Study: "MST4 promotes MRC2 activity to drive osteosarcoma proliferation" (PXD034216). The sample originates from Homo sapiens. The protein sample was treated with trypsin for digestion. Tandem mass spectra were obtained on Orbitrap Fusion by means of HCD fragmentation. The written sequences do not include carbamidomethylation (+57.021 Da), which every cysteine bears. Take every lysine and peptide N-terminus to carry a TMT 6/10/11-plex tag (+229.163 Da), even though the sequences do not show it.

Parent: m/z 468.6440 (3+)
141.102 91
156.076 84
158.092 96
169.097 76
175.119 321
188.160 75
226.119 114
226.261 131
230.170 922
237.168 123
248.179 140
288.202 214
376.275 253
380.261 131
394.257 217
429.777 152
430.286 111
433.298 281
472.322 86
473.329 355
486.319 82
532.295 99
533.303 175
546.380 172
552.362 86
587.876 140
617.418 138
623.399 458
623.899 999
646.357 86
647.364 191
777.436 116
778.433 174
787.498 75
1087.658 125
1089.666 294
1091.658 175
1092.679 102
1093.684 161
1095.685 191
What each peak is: 376.28 = y1; 433.30 = y2; 546.38 = y3; 617.42 = y4; 552.36 = y6^2+; 394.26 = b3^2+; 429.78 = b4^2+; 486.32 = b5^2+; 230.17 = whole tag
Possible identities: {"AKEALGK": 0.99}
Monoisotopic mass: 1402.9116 Da | Precursor error: -1.0 ppm | Intensity explained: 29% | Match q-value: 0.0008 | Protein match: Lupus La protein (SSB, P05455) | Residues the ladder does not order: K2-E3